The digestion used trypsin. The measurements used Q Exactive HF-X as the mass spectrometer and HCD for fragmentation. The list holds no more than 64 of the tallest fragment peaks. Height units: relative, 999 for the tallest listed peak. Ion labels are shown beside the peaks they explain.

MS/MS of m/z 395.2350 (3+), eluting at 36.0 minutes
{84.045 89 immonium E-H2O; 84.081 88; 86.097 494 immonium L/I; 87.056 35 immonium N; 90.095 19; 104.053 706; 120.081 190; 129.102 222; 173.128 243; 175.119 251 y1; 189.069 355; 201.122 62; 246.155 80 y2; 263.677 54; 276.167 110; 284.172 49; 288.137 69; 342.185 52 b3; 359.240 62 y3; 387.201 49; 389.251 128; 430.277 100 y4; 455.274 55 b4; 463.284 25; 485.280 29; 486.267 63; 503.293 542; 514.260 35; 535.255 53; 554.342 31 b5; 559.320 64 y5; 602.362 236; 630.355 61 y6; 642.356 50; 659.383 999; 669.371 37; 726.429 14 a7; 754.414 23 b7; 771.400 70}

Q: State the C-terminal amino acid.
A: R, arginine.

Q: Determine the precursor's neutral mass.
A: 1182.683 Da, i.e. (m/z − 1.00728) × 3.

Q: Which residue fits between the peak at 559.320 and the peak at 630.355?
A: The observed gap, 71.035, agrees with the residue mass of alanine (A), 71.037.

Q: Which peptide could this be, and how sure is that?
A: ANRIVAEAIAR, 99%
Probable second peptide in the scan: MGVNLTR (2+), giving b2 at 189.069, y2 at 276.167, b3 at 288.137, y3 at 389.251, y4 at 503.293, y5 at 602.362, y6 at 659.383